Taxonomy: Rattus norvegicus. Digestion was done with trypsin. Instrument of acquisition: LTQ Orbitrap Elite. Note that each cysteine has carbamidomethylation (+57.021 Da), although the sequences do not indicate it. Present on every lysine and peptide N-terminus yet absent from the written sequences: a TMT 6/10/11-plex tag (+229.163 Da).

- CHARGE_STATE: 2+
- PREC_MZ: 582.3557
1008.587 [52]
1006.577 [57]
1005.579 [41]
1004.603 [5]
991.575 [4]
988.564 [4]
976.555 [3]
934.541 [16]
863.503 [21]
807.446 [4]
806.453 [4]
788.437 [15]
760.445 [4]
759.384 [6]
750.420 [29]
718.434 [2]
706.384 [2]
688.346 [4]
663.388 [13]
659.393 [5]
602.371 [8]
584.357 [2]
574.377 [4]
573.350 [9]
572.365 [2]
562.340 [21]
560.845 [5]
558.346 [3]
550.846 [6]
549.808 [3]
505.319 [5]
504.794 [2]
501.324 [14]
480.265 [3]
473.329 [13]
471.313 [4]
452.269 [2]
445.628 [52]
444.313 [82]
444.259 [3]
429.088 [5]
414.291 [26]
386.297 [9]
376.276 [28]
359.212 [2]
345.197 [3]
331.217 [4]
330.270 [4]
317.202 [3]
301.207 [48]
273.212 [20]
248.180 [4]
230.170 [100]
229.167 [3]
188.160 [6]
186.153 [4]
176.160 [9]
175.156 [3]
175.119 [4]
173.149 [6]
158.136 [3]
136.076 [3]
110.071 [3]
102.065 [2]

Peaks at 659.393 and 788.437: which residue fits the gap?
Gap: 129.044 | Match: glutamate (E) | Residue mass: 129.043

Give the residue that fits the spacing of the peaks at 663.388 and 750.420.
That is a gap of 87.032, so it matches serine (S) (residue mass 87.032).

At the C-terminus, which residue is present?
K (lysine).

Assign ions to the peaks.
- 230.170: tag ion
- 273.212: a1+
- 301.207: b1+
- 376.276: y1+
- 386.297: a2+
- 414.291: b2+
- 473.329: a3+
- 501.324: b3+
- 505.319: y2+
- 562.340: y3+
- 573.350: precursor-H2O++
- 574.377: a4+
- 584.357: b4-H2O+
- 602.371: b4+
- 659.393: b5+
- 663.388: y4+
- 750.420: y5+
- 760.445: a6+
- 788.437: b6+
- 863.503: y6+

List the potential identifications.
ALSTGEK
Estimated confidence: 99%

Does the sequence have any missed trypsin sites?
It has none.

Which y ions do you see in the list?
y1, y2, y3, y4, y5 and y6.

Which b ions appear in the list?
b1, b2, b3, b4, b5 and b6.